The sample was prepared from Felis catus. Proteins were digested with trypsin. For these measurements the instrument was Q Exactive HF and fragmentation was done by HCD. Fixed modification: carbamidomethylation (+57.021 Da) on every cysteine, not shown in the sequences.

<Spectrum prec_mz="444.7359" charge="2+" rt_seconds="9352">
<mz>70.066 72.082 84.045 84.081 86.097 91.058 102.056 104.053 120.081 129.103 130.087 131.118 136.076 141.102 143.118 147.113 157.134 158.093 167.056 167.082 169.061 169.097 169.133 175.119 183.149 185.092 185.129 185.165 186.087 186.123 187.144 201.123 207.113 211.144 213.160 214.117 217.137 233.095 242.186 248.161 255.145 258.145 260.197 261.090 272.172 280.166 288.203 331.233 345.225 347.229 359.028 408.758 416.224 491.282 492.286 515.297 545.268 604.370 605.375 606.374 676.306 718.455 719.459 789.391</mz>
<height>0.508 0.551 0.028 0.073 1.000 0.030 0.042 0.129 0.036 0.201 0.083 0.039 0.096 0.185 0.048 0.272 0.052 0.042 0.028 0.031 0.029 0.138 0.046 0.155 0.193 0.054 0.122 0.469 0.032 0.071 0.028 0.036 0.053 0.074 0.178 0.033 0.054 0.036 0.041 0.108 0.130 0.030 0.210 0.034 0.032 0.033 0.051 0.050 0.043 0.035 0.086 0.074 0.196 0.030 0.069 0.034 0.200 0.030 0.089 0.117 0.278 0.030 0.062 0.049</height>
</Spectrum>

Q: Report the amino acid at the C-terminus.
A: Arginine, symbol R.

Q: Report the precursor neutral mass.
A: 887.457 Da. Working: subtract the proton mass 1.00728 from the m/z, then multiply by 2.

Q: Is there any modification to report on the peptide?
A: None.

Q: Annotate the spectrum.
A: 175.119 y1+ +R, 272.172 y2+ +P, 416.224 y4+ +GS, 545.268 y5+ +E, 676.306 y6+ +M, 789.391 y7+ +L, 213.160 b2+ +VL, 158.093 y1-NH3+, 255.145 y2-NH3+, 185.165 a2+, 167.082 SP-H2O internal, 185.092 SP internal, 233.095 ME-CO internal, 261.090 ME internal, 70.066 immonium P, 72.082 immonium V, 84.045 immonium E-H2O, 86.097 immonium L/I, 102.056 immonium E, 104.053 immonium M

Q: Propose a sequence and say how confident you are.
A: VLMEGSPR [99%]

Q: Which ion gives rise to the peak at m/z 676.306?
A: m/z 676.306 is assigned as y6+, that is, the last 6 residues (MEGSPR), charge 1+.